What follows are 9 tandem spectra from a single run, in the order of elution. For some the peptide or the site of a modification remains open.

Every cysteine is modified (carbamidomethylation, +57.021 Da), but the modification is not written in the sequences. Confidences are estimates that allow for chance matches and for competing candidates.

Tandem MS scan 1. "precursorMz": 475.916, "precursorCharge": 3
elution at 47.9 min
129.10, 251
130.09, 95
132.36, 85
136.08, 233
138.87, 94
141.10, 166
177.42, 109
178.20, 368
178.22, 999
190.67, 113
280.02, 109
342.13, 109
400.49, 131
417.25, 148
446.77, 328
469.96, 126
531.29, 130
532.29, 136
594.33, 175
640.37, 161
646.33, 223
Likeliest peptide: KMYLMLDNK(gg)R (confidence 90%)
Backbone bonds with an ion: 3 of 9
From protein: Signal transducer and activator of transcription 1-alpha/beta (STAT1, P42224)
Organism: Homo sapiens
Marked peaks:
129.10, 251 n/a
130.09, 95 n/a
132.36, 85 n/a
136.08, 233 imm Y
138.87, 94 n/a
141.10, 166 n/a
177.42, 109 n/a
178.20, 368 n/a
178.22, 999 n/a
190.67, 113 n/a
280.02, 109 n/a
342.13, 109 n/a
400.49, 131 n/a
417.25, 148 y(2)
446.77, 328 n/a
469.96, 126 n/a
531.29, 130 y(3)
532.29, 136 n/a
594.33, 175 n/a
640.37, 161 n/a
646.33, 223 y(4)

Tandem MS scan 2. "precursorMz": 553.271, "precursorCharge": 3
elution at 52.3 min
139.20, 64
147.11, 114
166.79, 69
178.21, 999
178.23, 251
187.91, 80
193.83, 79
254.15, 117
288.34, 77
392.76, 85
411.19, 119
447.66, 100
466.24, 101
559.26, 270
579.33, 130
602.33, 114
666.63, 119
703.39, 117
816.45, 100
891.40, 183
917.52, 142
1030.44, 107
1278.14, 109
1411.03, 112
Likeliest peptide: HMDITEDLTNK(gg)AR (confidence 90%)
Backbone bonds with an ion: 4 of 12
From protein: Nucleosome-remodeling factor subunit BPTF (BPTF, Q12830)
Organism: Homo sapiens
Marked peaks:
139.20, 64 n/a
147.11, 114 n/a
166.79, 69 n/a
178.21, 999 n/a
178.23, 251 n/a
187.91, 80 n/a
193.83, 79 n/a
254.15, 117 n/a
288.34, 77 n/a
392.76, 85 n/a
411.19, 119 n/a
447.66, 100 n/a
466.24, 101 y(7)^2
559.26, 270 n/a
579.33, 130 n/a
602.33, 114 y(4)
666.63, 119 n/a
703.39, 117 y(5)
816.45, 100 y(6)
891.40, 183 n/a
917.52, 142 n/a
1030.44, 107 n/a
1278.14, 109 n/a
1411.03, 112 n/a

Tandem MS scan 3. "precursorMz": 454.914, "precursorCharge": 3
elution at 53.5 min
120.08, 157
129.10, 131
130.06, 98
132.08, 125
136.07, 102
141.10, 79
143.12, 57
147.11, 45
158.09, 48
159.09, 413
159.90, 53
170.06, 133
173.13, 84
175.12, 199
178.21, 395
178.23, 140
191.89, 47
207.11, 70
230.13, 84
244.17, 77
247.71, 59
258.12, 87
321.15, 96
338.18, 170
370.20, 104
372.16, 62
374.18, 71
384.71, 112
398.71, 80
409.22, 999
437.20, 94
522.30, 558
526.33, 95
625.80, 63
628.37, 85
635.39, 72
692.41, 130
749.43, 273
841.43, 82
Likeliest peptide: WANK(gg)GGLIAYR (confidence 99%)
Backbone bonds with an ion: 9 of 10
From protein: Inositol polyphosphate 1-phosphatase (INPP1, P49441)
Organism: Homo sapiens
Marked peaks:
120.08, 157 n/a
129.10, 131 n/a
130.06, 98 n/a
132.08, 125 n/a
136.07, 102 imm Y
141.10, 79 n/a
143.12, 57 n/a
147.11, 45 n/a
158.09, 48 y(1)-NH3
159.09, 413 imm W
159.90, 53 n/a
170.06, 133 n/a
173.13, 84 n/a
175.12, 199 y(1)
178.21, 395 n/a
178.23, 140 n/a
191.89, 47 n/a
207.11, 70 n/a
230.13, 84 a(2)
244.17, 77 n/a
247.71, 59 n/a
258.12, 87 b(2)
321.15, 96 y(2)-NH3
338.18, 170 y(2)
370.20, 104 n/a
372.16, 62 b(3)
374.18, 71 n/a
384.71, 112 n/a
398.71, 80 n/a
409.22, 999 y(3)
437.20, 94 n/a
522.30, 558 y(4)
526.33, 95 n/a
625.80, 63 n/a
628.37, 85 n/a
635.39, 72 y(5)
692.41, 130 y(6)
749.43, 273 y(7)
841.43, 82 b(7)

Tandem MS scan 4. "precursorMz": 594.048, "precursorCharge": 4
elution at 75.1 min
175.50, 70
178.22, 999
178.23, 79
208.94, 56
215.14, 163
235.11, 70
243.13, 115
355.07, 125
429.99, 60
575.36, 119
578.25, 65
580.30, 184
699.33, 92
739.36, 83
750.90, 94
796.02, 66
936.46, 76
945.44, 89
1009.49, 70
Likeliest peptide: IELQEWEHVTCMK(gg)TVSLR (confidence 60%); another sequence or form (confidence 40%)
Marked peaks:
175.50, 70 n/a
178.22, 999 n/a
178.23, 79 n/a
208.94, 56 n/a
215.14, 163 a(2)
235.11, 70 n/a
243.13, 115 b(2)
355.07, 125 n/a
429.99, 60 n/a
575.36, 119 y(5)
578.25, 65 n/a
580.30, 184 n/a
699.33, 92 n/a
739.36, 83 n/a
750.90, 94 n/a
796.02, 66 n/a
936.46, 76 y(14)-H2O^2
945.44, 89 y(14)^2
1009.49, 70 y(15)^2

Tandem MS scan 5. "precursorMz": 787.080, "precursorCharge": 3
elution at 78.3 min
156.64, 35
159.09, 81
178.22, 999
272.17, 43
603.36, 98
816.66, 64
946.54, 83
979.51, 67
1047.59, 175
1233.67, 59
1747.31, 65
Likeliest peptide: SQHINTLGQFWTTK(gg)AFLPR (confidence 90%)
Backbone bonds with an ion: 6 of 18
From protein: Short-chain dehydrogenase/reductase 3 (DHRS3, O75911)
Organism: Homo sapiens
Marked peaks:
156.64, 35 n/a
159.09, 81 imm W
178.22, 999 n/a
272.17, 43 y(2)
603.36, 98 y(5)
816.66, 64 n/a
946.54, 83 y(7)
979.51, 67 b(9)
1047.59, 175 y(8)
1233.67, 59 y(9)
1747.31, 65 n/a

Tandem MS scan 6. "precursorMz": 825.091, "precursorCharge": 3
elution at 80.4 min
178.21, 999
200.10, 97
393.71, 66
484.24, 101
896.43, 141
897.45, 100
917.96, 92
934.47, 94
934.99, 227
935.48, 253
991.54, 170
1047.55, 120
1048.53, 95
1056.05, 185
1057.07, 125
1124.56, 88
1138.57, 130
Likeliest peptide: GAAYEIFK(gg)IIDNKPSIDSYSK (confidence 75%); GAAYEIFKIIDNK(gg)PSIDSYSK (confidence 15%)
Too few site-determining ions to place the modification firmly.
From protein: ATP-dependent translocase ABCB1 (ABCB1, P08183)
Organism: Homo sapiens
Marked peaks (best match):
178.21, 999 n/a
200.10, 97 b(3)
393.71, 66 n/a
484.24, 101 y(4)
896.43, 141 y(8)
897.45, 100 n/a
917.96, 92 n/a
934.47, 94 n/a
934.99, 227 y(15)^2
935.48, 253 n/a
991.54, 170 y(16)^2
1047.55, 120 y(17)-NH3^2
1048.53, 95 n/a
1056.05, 185 y(17)^2
1057.07, 125 n/a
1124.56, 88 n/a
1138.57, 130 y(10)

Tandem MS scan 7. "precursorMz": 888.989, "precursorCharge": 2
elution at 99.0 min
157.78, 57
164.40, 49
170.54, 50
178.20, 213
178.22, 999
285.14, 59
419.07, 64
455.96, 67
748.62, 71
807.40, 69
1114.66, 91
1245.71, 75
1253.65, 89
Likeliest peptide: LSMSLMEQLLK(gg)TLR (confidence 60%); another sequence or form (confidence 40%)
Marked peaks:
157.78, 57 n/a
164.40, 49 n/a
170.54, 50 n/a
178.20, 213 n/a
178.22, 999 n/a
285.14, 59 n/a
419.07, 64 n/a
455.96, 67 n/a
748.62, 71 n/a
807.40, 69 n/a
1114.66, 91 y(8)
1245.71, 75 y(9)
1253.65, 89 n/a

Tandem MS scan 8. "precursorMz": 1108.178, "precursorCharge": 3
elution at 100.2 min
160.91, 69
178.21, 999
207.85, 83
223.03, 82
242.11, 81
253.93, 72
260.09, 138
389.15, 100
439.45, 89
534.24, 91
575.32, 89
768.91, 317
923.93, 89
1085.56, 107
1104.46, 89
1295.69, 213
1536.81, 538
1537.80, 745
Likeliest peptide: DGSFCPIVMCGDFNSVPGSPLYSFIK(gg)EGK (confidence 55%); another sequence or form (confidence 45%)
Marked peaks:
160.91, 69 n/a
178.21, 999 n/a
207.85, 83 n/a
223.03, 82 n/a
242.11, 81 PGS internal
253.93, 72 n/a
260.09, 138 b(3)
389.15, 100 b(4)-H2O
439.45, 89 n/a
534.24, 91 n/a
575.32, 89 y(4)
768.91, 317 y(13)^2
923.93, 89 n/a
1085.56, 107 y(8)
1104.46, 89 n/a
1295.69, 213 y(10)
1536.81, 538 y(13)
1537.80, 745 n/a

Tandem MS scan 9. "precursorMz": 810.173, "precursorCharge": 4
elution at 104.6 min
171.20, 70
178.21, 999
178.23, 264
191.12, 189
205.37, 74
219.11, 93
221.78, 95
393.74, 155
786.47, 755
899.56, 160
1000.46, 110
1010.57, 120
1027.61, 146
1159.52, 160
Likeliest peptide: AFSDPFVEAEK(gg)SNLAYDIVQLPTGLTGIK (confidence 60%); another sequence or form (confidence 40%)
Marked peaks:
171.20, 70 n/a
178.21, 999 n/a
178.23, 264 n/a
191.12, 189 a(2)
205.37, 74 n/a
219.11, 93 b(2)
221.78, 95 n/a
393.74, 155 y(8)^2
786.47, 755 y(8)
899.56, 160 y(9)
1000.46, 110 n/a
1010.57, 120 n/a
1027.61, 146 y(10)
1159.52, 160 n/a

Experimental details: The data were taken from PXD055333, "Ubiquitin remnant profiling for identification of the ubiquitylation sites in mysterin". The biological source of the sample is Homo sapiens. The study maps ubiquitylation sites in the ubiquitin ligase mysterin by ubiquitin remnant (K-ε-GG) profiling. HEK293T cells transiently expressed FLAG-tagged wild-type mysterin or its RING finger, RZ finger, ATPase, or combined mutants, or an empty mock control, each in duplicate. Sample conditions: strain: HEK293T; material: cells; genotype: mysterin RING finger mutant (H4014N) overexpression; extract: K-ε-GG ubiquitin remnant peptide enrichment. For digestion, trypsin was used. Data were collected with HCD fragmentation on Orbitrap Fusion Lumos.